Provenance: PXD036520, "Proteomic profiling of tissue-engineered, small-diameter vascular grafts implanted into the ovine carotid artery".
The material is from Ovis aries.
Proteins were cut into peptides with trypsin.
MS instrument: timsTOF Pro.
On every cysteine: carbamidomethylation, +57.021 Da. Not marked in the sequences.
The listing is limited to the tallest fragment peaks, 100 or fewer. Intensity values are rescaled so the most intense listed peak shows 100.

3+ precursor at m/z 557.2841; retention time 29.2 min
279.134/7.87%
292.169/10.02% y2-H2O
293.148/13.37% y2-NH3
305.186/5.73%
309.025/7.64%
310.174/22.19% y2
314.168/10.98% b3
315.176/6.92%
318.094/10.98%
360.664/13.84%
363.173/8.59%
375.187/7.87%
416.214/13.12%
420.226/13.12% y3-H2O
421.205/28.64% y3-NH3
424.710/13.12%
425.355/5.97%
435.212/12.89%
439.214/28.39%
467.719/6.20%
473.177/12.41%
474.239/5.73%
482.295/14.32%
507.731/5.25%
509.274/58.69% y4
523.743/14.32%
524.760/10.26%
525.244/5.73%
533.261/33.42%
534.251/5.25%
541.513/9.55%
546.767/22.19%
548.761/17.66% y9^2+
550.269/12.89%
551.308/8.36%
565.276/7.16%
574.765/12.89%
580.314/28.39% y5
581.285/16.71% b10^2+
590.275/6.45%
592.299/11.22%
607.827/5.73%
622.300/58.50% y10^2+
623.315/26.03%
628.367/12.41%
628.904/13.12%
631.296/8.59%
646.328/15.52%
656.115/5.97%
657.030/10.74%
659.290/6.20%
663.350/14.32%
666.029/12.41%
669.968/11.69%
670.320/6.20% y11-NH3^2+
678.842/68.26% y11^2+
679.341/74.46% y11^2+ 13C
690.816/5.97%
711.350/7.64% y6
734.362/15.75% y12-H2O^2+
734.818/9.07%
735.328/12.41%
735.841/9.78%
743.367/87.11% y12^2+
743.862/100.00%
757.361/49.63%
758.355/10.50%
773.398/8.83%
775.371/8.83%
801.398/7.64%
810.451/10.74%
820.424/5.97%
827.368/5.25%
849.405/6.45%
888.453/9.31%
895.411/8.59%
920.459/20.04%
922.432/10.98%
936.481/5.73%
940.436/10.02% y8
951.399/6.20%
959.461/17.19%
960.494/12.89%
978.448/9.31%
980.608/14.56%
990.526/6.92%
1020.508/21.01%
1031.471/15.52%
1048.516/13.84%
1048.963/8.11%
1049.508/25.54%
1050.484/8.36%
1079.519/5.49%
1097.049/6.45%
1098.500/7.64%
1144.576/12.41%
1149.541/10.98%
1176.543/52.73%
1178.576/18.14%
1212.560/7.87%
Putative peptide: ALELFRNDMAAQYK, almost certain, 99%
Formula: C74H116N20O22S | Precursor mass error: +0.7 ppm | Bond coverage: 9 of 13 | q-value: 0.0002 | Precursor neutral mass: 1668.830 Da | Residues the ladder does not order: A1-L2, N7-D8, A11-Q12, Y13-K14